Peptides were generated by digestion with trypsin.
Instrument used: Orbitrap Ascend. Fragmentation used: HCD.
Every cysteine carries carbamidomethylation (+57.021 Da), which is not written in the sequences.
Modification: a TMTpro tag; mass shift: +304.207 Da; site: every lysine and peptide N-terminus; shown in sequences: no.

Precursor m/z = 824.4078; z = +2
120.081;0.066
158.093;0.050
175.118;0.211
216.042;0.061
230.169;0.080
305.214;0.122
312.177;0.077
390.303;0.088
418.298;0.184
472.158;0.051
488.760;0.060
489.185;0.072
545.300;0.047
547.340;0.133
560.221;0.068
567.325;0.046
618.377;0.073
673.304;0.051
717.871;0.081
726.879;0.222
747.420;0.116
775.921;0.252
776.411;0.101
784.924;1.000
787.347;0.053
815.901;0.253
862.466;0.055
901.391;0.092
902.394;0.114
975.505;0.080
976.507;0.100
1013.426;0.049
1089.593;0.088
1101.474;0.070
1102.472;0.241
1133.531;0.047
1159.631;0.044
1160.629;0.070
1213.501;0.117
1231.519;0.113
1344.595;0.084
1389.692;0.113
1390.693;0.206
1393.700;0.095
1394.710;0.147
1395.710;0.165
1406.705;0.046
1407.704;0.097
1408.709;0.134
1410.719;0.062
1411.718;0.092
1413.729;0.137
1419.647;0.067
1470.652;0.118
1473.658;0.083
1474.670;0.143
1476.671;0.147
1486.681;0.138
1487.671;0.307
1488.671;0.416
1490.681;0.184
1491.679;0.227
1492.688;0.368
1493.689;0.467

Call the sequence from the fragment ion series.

Given a precursor m/z of 824.4078 and a charge of 2+, the neutral mass equals 1646.801 Da.

y ions: C-terminus first, starting mass water plus a proton (19.018):
y1 175.118: +156.100 = R
y? 489.185: +314.067 = an unread stretch
y? 560.221: +71.036 = A
y? 673.304: +113.083 = L/I
y? 787.347: +114.043 = N
y? 901.391: +114.044 = N
y? 1101.474: +200.083 = a gap (could be A + E, in either order)
From the end of the y ladder to the whole peptide (MH+): 546.33 = a gap (could be E + L/I, after taking off the terminal +304.21, in either order)

Take a proton (1.007) as the start and read the b series from the N-terminus:
b1 418.298: +417.291 = L/I with the terminal +304.21
b2 547.340: +129.042 = E
b3 618.377: +71.037 = A
b4 747.420: +129.043 = E
b6 975.505: +228.085 = a gap (could be M + P, or N + N, in either order)
b8 1159.631: +184.126 = a gap (could be A + L/I, in either order)
From the final b ion to the whole peptide (MH+ minus water): 470.17 = an unread stretch

From these steps alone: LEAENNLA[gap 314.067]R. Mass does not tell L from I, so L stands for either.

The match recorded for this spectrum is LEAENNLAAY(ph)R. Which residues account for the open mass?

314.067 = AY(ph) (calculated 314.067)
Peptide mass: 1646.799 Da (calculated).

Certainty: 0.99
Identified fragments: 175.118 y1+ +R, 489.185 y3+ +AY(ph), 560.221 y4+ +A, 673.304 y5+ +L, 787.347 y6+ +N, 901.391 y7+ +N, 1101.474 y9+ +AE, 418.298 b1+ +L, 547.340 b2+ +E, 618.377 b3+ +A, 747.420 b4+ +E, 975.505 b6+ +NN, 1159.631 b8+ +LA, 158.093 y1-NH3+, 472.158 y3-NH3+, 390.303 a1+, 216.042 Y(ph) immonium, 305.214 whole tag